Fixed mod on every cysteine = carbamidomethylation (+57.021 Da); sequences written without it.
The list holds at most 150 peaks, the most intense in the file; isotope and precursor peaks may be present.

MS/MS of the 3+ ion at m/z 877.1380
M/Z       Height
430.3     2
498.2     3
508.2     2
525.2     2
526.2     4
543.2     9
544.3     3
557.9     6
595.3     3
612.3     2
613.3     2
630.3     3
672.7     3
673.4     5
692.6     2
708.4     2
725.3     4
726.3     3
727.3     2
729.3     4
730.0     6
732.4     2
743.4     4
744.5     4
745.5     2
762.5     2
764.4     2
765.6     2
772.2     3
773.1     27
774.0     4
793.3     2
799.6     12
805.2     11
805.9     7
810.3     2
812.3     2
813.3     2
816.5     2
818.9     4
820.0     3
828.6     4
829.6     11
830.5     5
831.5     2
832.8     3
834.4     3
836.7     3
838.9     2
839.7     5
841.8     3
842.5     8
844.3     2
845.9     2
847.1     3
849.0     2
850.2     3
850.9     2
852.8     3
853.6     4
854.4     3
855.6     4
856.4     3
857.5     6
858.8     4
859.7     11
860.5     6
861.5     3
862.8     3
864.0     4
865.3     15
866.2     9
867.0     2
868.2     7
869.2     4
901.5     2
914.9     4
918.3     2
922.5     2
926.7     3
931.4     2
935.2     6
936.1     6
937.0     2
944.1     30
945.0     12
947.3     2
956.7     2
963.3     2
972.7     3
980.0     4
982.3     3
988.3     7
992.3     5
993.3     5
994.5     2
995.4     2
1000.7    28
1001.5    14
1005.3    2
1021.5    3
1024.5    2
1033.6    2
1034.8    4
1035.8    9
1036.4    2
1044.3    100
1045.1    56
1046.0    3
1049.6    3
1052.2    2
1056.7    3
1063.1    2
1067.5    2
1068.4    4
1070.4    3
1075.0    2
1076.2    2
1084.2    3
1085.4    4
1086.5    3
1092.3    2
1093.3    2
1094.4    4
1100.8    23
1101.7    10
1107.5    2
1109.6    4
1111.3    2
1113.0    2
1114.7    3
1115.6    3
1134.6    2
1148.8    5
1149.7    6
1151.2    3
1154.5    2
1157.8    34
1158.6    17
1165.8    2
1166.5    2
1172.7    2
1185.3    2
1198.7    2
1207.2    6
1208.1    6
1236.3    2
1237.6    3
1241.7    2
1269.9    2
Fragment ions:
ion	m/z
y8+	857.5
y10+	1114.7
y14++	773.1
y15++	829.6
y17++	944.1
y18++	1000.7
y19++	1044.3
y20++	1100.8
y21++	1157.8
y22+++	805.2
b4+	430.3
b5+	543.2
b6+	630.3
b11+	1172.7
b5+ iso1	544.3
y10+ iso1	1115.6
Best candidate: TDVNLSLQTLSLDDTRPSSVIINK (prob. 99%)
Elemental formula: C112H193N31O41; Calculated monoisotopic mass: 2628.3970 Da; Matched intensity: 35%; Backbone bonds with an ion: 11 of 23; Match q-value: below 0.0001; Observed mass: 2628.392 Da; Order not fixed by the main ion series: T1-D2, Q8-T9, L12-D14, T15-R16, P17-K24

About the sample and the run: Species of origin: Magallana gigas. The proteins had been digested by trypsin. The fragment scans are low resolution (about ±0.5 m/z).